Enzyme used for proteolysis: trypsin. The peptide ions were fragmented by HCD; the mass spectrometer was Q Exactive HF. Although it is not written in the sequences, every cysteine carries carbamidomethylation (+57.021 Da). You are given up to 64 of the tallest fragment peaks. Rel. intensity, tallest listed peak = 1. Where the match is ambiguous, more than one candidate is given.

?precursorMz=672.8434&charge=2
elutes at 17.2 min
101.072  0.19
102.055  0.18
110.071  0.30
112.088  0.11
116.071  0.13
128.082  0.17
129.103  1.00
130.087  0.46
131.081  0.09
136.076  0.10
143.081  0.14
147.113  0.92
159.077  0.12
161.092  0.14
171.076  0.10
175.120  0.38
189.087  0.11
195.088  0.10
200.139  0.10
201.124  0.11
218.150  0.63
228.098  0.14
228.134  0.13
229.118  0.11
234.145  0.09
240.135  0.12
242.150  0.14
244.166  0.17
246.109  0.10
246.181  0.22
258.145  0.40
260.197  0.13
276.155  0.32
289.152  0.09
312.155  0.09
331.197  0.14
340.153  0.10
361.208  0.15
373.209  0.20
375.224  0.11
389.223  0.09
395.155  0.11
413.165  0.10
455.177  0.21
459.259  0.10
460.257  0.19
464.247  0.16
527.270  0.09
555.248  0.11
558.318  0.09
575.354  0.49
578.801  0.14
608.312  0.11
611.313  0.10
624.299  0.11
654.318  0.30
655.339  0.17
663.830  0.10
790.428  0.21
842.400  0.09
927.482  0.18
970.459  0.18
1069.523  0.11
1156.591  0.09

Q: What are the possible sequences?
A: STGATHSTVQVEK 99%

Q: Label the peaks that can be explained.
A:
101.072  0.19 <Imm-Q>
102.055  0.18 <Imm-E>
110.071  0.30 <Imm-H>
112.088  0.11 <?>
116.071  0.13 <?>
128.082  0.17 <?>
129.103  1.00 <y1-H2O>
130.087  0.46 <y1-NH3>
131.081  0.09 <?>
136.076  0.10 <?>
143.081  0.14 <?>
147.113  0.92 <y1>
159.077  0.12 <?>
161.092  0.14 <a2>
171.076  0.10 <b2-H2O>
175.120  0.38 <?>
189.087  0.11 <b2>
195.088  0.10 <?>
200.139  0.10 <?>
201.124  0.11 <?>
218.150  0.63 <?>
228.098  0.14 <b3-H2O>
228.134  0.13 <?>
229.118  0.11 <?>
234.145  0.09 <?>
240.135  0.12 <?>
242.150  0.14 <?>
244.166  0.17 <?>
246.109  0.10 <b3>
246.181  0.22 <?>
258.145  0.40 <y2-H2O>
260.197  0.13 <?>
276.155  0.32 <y2>
289.152  0.09 <?>
312.155  0.09 <?>
331.197  0.14 <?>
340.153  0.10 <?>
361.208  0.15 <?>
373.209  0.20 <?>
375.224  0.11 <y3>
389.223  0.09 <?>
395.155  0.11 <?>
413.165  0.10 <?>
455.177  0.21 <?>
459.259  0.10 <?>
460.257  0.19 <?>
464.247  0.16 <y8 2+>
527.270  0.09 <?>
555.248  0.11 <b6>
558.318  0.09 <?>
575.354  0.49 <?>
578.801  0.14 <y11 2+>
608.312  0.11 <?>
611.313  0.10 <?>
624.299  0.11 <?>
654.318  0.30 <?>
655.339  0.17 <?>
663.830  0.10 <p-H2O 2+>
790.428  0.21 <y7>
842.400  0.09 <b9>
927.482  0.18 <y8>
970.459  0.18 <b10>
1069.523  0.11 <b11>
1156.591  0.09 <y11>

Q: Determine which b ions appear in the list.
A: b2, b3, b6, b9, b10 and b11.